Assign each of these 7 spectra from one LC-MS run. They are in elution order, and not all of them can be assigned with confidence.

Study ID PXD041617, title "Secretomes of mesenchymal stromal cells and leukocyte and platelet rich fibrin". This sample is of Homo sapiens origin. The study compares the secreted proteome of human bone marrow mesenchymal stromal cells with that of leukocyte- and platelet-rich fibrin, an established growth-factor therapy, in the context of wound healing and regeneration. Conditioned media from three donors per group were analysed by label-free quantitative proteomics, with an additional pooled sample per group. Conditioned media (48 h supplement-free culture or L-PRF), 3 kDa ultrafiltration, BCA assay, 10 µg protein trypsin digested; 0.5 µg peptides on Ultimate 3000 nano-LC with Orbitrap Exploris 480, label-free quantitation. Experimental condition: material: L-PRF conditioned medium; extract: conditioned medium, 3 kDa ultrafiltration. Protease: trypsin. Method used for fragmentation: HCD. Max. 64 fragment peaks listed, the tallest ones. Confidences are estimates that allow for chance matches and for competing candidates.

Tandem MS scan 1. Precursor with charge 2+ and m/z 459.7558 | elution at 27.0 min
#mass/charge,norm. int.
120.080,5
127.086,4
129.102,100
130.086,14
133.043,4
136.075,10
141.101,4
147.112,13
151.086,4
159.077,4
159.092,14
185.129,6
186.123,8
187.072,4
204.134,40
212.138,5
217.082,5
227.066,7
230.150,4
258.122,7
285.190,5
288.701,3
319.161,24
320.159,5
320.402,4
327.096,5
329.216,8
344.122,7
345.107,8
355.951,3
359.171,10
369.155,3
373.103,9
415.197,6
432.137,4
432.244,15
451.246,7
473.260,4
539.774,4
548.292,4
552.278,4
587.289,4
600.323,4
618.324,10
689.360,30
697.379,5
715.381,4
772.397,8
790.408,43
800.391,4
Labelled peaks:
129.102	y1-H2O
130.086	y1-NH3
147.112	y1
159.092	Imm-W
186.123	y2-H2O
204.134	y2
212.138	b2-H2O
230.150	b2
258.122	int. AW
319.161	y3
359.171	int. TAW
415.197	int. WLD
432.244	y4
451.246	precursor-NH3(2+)
618.324	y5
689.360	y6
715.381	b6
772.397	b7
790.408	y7
First choice: KTAWLDGK
Certainty: 0.99
Calculated monoisotopic mass: 917.4971 Da
Share of listed intensity explained: 70%
Protein match: Peptidyl-prolyl cis-trans isomerase B (PPIB, P23284)
Organism: Homo sapiens
Neutral mass: 917.497 Da

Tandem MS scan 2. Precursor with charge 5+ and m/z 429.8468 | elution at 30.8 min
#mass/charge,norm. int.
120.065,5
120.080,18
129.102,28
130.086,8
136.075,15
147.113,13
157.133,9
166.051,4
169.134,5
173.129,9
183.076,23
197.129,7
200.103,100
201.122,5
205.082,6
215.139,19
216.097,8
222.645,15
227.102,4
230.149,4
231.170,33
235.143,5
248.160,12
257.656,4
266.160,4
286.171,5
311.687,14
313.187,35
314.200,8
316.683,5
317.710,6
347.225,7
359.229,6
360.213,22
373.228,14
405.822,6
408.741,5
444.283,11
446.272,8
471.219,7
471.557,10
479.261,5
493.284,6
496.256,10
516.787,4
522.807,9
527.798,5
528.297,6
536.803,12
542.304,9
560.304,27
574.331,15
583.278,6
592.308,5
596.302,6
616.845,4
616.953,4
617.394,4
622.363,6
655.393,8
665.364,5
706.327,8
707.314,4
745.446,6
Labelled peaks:
129.102	y1-H2O
130.086	y1-NH3
136.075	Imm-Y
147.113	y1
201.122	y2-NH3
311.687	b6(2+)
360.213	b7(2+)
408.741	b8(2+)
516.787	y10(2+)
560.304	y11(2+)
616.845	y12(2+)
622.363	b6
First choice: PSLRPAPPPISGGGYRARPAK
Certainty: 0.90
Calculated monoisotopic mass: 2144.1967 Da
Share of listed intensity explained: 21%
Protein match: Fibrinogen beta chain (FGB, P02675)
Organism: Homo sapiens
Neutral mass: 2144.198 Da

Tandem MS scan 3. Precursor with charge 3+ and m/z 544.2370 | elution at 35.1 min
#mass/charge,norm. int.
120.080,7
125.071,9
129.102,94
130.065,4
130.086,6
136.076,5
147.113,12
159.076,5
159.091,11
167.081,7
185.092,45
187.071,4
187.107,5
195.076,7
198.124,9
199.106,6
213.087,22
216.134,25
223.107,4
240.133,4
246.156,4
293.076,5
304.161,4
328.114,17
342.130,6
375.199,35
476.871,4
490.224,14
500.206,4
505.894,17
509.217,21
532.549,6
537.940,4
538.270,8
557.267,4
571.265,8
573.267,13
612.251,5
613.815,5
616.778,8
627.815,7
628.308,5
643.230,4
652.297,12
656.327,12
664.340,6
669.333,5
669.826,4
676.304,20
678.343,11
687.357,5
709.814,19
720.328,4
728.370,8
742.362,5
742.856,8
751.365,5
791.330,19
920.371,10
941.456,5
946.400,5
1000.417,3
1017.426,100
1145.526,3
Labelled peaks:
159.076	int. AS
159.091	Imm-W
185.092	a2
187.071	int. DA
195.076	b2-H2O
198.124	int. SK-H2O
213.087	b2
216.134	int. SK
246.156	y2
328.114	b3
342.130	int. PED
375.199	y3
490.224	y4
500.206	y8-H2O(2+)
505.894	y13(3+)
509.217	y8(2+)
573.267	y9(2+)
616.778	y10(2+)
643.230	int. PEDWD
652.297	y11(2+)
676.304	y5
709.814	y12(2+)
791.330	y6
920.371	y7
1017.426	y8
1145.526	y9
First choice: DPDASKPEDWDERA
Certainty: 0.99
Calculated monoisotopic mass: 1629.6907 Da
Share of listed intensity explained: 59%
Protein match: Calreticulin (CALR, P27797)
Organism: Homo sapiens
Neutral mass: 1629.689 Da

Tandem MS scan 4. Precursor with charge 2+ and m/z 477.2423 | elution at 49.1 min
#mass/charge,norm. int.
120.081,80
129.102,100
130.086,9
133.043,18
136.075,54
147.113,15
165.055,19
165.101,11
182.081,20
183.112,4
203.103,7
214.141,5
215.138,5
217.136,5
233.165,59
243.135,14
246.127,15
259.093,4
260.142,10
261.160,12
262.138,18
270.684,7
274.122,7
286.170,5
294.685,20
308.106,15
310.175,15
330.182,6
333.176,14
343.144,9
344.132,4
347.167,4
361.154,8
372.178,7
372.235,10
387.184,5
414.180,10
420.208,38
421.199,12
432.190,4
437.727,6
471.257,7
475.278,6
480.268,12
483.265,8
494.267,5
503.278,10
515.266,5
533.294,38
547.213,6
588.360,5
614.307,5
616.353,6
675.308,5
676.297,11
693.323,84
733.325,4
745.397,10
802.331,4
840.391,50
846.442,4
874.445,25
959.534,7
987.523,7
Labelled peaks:
120.081	Imm-F
129.102	y1-H2O
130.086	y1-NH3
133.043	Imm-C(cam)
147.113	y1
233.165	a2
246.127	int. C[+57.0215]L-CO
261.160	b2
262.138	y2
274.122	int. C[+57.0215]L
308.106	int. FC[+57.0215]
333.176	y3
343.144	int. C[+57.0215]LS-H2O
347.167	y6(2+)
361.154	int. C[+57.0215]LS
387.184	int. LSAD
420.208	y4
432.190	int. C[+57.0215]LSA
533.294	y5
675.308	y6-H2O
676.297	y6-NH3
693.323	y6
840.391	y7
First choice: IFC[+57.0215]LSADK
Certainty: 0.99
Calculated monoisotopic mass: 952.4688 Da
Share of listed intensity explained: 61%
Protein match: Destrin (DSTN, P60981)
Organism: Homo sapiens
Neutral mass: 952.470 Da

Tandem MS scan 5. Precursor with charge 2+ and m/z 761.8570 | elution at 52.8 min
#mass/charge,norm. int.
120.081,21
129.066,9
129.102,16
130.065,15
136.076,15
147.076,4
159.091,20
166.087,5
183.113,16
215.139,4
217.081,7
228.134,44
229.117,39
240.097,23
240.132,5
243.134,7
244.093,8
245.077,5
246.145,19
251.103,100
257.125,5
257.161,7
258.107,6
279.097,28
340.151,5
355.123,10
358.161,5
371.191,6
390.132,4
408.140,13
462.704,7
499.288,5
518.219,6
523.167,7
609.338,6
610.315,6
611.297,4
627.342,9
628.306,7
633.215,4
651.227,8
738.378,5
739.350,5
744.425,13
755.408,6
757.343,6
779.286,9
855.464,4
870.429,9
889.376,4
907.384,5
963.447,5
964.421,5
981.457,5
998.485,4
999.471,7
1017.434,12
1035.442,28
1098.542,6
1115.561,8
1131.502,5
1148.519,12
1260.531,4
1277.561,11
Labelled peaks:
136.076	Imm-Y
215.139	int. LE-CO
217.081	int. ED-CO
228.134	y2-H2O
229.117	y2-NH3
240.097	int. EQ-H2O
243.134	int. LE
244.093	int. DQ
245.077	int. ED
246.145	y2
251.103	a2
257.125	int. QQ
257.161	int. QK
258.107	int. EQ
279.097	b2
358.161	y3-NH3
371.191	int. QLE
390.132	b3-H2O
408.140	b3
499.288	int. KQLE
518.219	b8(2+)
523.167	b4
633.215	b5-H2O
651.227	b5
744.425	y6
779.286	b6
855.464	y7-NH3
889.376	b7-H2O
907.384	b7
1017.434	b8-H2O
1035.442	b8
1098.542	y9-NH3
1115.561	y9
1131.502	b9-NH3
1148.519	b9
1260.531	b10-NH3
1277.561	b10
First choice: DYEDQQKQLEQV
Certainty: 0.99
Calculated monoisotopic mass: 1521.6947 Da
Share of listed intensity explained: 69%
Protein match: Fibrinogen alpha chain (FGA, P02671)
Organism: Homo sapiens
Neutral mass: 1521.699 Da

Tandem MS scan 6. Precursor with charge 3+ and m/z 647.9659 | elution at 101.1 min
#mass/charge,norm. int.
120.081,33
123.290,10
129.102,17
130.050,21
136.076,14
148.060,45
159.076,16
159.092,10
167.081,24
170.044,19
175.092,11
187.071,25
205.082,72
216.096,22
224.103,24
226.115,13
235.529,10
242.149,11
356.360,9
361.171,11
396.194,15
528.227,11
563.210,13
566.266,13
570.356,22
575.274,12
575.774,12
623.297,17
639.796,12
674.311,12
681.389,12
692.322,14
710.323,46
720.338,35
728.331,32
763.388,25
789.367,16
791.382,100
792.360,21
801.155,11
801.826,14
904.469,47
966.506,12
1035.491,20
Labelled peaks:
130.050	y1-H2O
136.076	Imm-Y
148.060	y1
159.076	int. GT
187.071	y2-H2O
205.082	y2
242.149	int. QL
396.194	b8(2+)
575.774	b11(2+)
639.796	b13(2+)
674.311	b14-H2O(2+)
720.338	b7
763.388	a8
791.382	b8
792.360	y8
904.469	b9
1035.491	b10
First choice: YRGTAGNALMDGASQLMGE
Certainty: 0.90
Calculated monoisotopic mass: 1940.8720 Da
Share of listed intensity explained: 52%
Protein match: Fibrinogen beta chain (FGB, P02675)
Organism: Homo sapiens
Neutral mass: 1940.876 Da

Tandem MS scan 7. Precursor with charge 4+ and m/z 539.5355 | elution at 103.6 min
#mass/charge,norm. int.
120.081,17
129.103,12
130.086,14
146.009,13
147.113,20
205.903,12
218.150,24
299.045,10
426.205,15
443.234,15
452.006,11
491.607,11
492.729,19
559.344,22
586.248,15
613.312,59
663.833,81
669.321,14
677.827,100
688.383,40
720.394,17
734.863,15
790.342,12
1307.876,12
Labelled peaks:
129.103	y1-H2O
130.086	y1-NH3
147.113	y1
218.150	y2
426.205	b4
492.729	b8(2+)
559.344	y5
586.248	b5
613.312	b10(2+)
669.321	b11-NH3(2+)
677.827	b11(2+)
688.383	y6
720.394	y12-NH3(2+)
First choice: [-18.0106]-ESRAC[+57.0215]LERIQELEDLLAK
Certainty: 0.65
Neutral mass: 2154.113 Da